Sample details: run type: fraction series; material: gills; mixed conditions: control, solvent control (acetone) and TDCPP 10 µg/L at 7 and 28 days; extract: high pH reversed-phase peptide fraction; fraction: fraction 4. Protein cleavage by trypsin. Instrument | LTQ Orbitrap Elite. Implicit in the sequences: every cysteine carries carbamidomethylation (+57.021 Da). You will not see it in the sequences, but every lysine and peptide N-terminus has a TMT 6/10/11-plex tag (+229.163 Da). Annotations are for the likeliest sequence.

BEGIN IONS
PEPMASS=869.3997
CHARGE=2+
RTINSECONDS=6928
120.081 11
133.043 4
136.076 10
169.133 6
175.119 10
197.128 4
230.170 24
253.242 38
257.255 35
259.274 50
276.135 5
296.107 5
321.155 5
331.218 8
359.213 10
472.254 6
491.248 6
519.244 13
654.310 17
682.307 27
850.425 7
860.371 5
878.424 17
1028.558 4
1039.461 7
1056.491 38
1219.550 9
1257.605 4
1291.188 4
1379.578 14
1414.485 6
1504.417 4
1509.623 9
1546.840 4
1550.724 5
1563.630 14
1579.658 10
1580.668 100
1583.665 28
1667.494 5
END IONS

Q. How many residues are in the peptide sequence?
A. Length: 11 residues.

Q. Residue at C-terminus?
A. Residue: arginine (R).

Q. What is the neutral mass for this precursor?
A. Multiplying (m/z − 1.00728) by 2 gives a neutral mass of 1736.785 Da.

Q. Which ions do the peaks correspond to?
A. {"y1": 175.12, "y6": 860.37, "y8": 1056.49, "y9": 1219.55, "y10": 1379.58, "b1": 359.21, "b2": 519.24, "b3": 682.31, "b5": 878.42, "y2-NH3": 321.16, "y8-NH3": 1039.46, "a1": 331.22, "a2": 491.25, "a3": 654.31, "PVFQ internal": 472.25, "immonium F": 120.08, "immonium C(cam)": 133.04, "immonium Y": 136.08, "whole tag": 230.17}

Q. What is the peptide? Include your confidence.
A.
#1 ECYPVFQCSYR (99%)

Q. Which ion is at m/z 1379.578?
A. mz=1379.578; ion=y10; description=the last 10 residues (CYPVFQCSYR), charge 1+

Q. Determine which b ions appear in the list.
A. b1, b2, b3 and b5.

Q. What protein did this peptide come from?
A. Uncharacterized protein (MGAL_10B007154, A0A8B6E653), residues 24 to 34.